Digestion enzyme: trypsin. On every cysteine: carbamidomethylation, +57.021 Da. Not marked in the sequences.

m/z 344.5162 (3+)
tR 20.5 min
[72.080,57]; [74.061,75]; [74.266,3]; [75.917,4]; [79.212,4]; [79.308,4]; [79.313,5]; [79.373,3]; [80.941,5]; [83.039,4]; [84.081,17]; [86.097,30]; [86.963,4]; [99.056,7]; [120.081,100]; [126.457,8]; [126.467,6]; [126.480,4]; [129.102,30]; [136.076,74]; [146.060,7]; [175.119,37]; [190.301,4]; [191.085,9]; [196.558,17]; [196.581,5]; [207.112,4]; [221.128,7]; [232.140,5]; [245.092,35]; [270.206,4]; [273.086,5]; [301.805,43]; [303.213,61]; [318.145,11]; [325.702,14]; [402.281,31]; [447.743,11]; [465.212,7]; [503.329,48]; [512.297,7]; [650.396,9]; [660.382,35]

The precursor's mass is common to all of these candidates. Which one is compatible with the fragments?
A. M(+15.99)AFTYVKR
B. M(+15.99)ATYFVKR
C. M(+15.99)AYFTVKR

Answer: C
b and y ions matched: 3 for A, 3 for B and 6 for C.

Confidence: confident
What each peak is: y1 (175.119), y2 (303.213), y3 (402.281), y4 (503.329), y5 (650.396), y5^2+ (325.702), b3-CH4SO (318.145), b4-CH4SO (465.212), a2 (191.085), imm V (72.080), imm T (74.061), imm K-NH3 (84.081), imm F (120.081), imm Y (136.076)